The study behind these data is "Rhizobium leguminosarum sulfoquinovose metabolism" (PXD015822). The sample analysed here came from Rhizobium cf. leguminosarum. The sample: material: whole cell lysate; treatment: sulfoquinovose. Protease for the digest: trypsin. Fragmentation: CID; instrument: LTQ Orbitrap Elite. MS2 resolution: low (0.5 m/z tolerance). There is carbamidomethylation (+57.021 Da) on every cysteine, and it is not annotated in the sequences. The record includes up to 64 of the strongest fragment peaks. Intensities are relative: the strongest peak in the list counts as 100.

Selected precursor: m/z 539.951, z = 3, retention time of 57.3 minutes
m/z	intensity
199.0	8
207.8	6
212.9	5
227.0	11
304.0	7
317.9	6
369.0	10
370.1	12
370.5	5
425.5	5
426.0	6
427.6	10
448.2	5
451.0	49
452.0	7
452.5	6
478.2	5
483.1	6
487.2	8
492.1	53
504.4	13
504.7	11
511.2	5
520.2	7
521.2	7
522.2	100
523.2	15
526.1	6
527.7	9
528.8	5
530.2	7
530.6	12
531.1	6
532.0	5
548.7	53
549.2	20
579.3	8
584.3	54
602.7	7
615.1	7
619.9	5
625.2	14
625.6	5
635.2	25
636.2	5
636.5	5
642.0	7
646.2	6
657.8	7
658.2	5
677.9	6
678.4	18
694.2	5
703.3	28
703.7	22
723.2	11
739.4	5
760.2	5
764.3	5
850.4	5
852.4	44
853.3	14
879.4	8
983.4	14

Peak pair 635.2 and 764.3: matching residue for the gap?
Spacing 129.1 -> glutamate (E), residue mass 129.0.

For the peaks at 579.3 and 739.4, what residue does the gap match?
Gap 160.1: cysteine (C) with carbamidomethylation, residue mass 160.0.

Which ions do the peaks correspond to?
ion	m/z
y2+ +ER	304.0
y3+ +F	451.0
y4+ +A	522.2
y5+ +L	635.2
y6+ +E	764.3
y7+ +D	879.4
y8++ +C	520.2
y10++ +PI	625.2
y11++ +R	703.3
b3+ +VLR	369.0
b5+ +PI	579.3
b6+ +C	739.4
b6++	370.1
b7++ +D	427.6
b8+ +E	983.4
b8++	492.1
b9++ +L	548.7
b10++ +A	584.3
b11++ +F	657.8
b4-H2O+	448.2
y3+ M+1	452.0
y4+ M+1	523.2
y5+ M+1	636.2

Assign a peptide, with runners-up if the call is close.
VLRPICDELAFER [0.99]

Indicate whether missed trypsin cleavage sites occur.
Zero.